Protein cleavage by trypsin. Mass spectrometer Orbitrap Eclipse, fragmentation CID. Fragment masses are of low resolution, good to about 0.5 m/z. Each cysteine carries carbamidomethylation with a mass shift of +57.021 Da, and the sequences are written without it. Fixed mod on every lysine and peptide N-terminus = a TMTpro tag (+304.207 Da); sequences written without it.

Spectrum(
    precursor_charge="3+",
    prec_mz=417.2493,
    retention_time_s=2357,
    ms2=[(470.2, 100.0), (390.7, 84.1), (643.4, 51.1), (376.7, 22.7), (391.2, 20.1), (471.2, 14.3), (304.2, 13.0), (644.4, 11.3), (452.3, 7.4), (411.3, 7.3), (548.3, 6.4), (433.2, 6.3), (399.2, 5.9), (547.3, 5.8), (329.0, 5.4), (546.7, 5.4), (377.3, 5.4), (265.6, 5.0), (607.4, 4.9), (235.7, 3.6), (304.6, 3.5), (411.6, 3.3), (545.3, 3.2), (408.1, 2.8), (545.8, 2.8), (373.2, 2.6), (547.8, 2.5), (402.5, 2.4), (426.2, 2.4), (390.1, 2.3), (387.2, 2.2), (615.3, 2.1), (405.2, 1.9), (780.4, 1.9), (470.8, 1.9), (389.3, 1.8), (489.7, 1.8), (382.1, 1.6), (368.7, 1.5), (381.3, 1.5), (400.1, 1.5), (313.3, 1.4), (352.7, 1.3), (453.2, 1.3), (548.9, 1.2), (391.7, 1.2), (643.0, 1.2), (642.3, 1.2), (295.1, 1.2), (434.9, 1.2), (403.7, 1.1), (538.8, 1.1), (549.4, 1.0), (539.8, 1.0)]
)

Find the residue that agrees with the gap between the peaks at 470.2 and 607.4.
The match is histidine (H): gap 137.2, residue mass 137.1.

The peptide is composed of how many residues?
The peptide is 9 residues long.

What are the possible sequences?
AGPLHPTPR
P(correct): 99%

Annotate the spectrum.
373.2	y3
470.2	y4
235.7	y4²⁺
607.4	y5
304.2	y5²⁺
433.2	b2
643.4	b4
390.7	b5²⁺
644.4	b4 M+1

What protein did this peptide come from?
Dolichol-phosphate mannosyltransferase in lipid-linked oligosaccharide synthesis cluster (KY5_0150c, A0A291Q0Y8), residues 234 to 242.

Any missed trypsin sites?
No.